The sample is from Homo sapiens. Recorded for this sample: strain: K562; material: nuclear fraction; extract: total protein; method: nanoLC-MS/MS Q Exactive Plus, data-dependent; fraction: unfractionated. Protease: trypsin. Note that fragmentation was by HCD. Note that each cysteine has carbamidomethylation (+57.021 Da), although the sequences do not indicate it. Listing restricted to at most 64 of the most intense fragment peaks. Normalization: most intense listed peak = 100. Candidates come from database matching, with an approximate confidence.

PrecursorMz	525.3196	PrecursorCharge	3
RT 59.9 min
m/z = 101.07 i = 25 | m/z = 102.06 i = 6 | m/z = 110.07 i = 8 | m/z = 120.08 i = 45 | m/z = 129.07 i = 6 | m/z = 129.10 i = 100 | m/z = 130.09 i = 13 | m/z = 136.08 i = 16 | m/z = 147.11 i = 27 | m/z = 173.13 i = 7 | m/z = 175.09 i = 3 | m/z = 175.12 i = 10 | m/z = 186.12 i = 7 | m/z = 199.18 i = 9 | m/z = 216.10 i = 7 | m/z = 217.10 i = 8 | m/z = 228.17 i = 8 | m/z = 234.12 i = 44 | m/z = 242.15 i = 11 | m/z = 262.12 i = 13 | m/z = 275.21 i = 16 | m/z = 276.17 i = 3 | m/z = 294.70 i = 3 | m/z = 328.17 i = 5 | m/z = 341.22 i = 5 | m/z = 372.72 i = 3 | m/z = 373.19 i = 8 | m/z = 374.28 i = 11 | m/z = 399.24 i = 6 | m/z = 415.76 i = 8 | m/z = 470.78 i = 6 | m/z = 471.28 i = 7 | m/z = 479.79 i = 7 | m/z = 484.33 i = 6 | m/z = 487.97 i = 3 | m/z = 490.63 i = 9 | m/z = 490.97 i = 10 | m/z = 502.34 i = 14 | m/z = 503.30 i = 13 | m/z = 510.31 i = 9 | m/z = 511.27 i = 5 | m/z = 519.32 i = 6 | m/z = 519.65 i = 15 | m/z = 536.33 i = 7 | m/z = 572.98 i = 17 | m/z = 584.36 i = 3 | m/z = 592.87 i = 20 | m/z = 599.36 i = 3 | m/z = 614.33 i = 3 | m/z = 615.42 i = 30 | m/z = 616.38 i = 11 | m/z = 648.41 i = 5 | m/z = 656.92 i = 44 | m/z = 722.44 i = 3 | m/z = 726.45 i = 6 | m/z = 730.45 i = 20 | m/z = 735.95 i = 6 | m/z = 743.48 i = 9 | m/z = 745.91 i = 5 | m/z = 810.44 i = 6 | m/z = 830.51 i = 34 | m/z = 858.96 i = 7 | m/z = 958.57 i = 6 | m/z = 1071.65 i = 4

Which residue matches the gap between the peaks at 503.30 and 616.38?
For a gap of 113.08, the match is leucine or isoleucine (L/I), with residue mass 113.08.

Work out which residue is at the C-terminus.
K, lysine.

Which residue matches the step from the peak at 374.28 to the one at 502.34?
A gap of 128.06 fits glutamine (Q), residue mass 128.06.

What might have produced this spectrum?
#1 NFKLLQSQLQVKK (0.99)

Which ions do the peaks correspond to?
Q immonium at 101.07, F immonium at 120.08, y1-H2O at 129.10, y1-NH3 at 130.09, y1 at 147.11, int QS at 216.10, int VK at 228.17, a2 at 234.12, int LQ at 242.15, b2 at 262.12, y2 at 275.21, int FK at 276.17, int LQV at 341.22, b6++ at 372.72, b3-NH3 at 373.19, y3 at 374.28, y7++ at 415.76, y8-H2O++ at 470.78, y8-NH3++ at 471.28, y8++ at 479.79, y4-H2O at 484.33, y4 at 502.34, b4 at 503.30, precursor-H2O+++ at 519.32, precursor-NH3+++ at 519.65, y9++ at 536.33, y10-NH3++ at 584.36, y10++ at 592.87, b5-NH3 at 599.36, y5 at 615.42, b5 at 616.38, y11-NH3++ at 648.41, y11++ at 656.92, y6-NH3 at 726.45, y12++ at 730.45, y6 at 743.48, y7 at 830.51, y8 at 958.57, y9 at 1071.65

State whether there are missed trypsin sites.
Yes: after K3 and K12 (2 in all).

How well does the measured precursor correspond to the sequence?
The mass error is +1.1 ppm, as the calculated m/z is 525.3190.

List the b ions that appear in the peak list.
b2, b4, b5 and b6.

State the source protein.
Splicing factor 45 (RBM17, Q96I25), residues 22 to 34.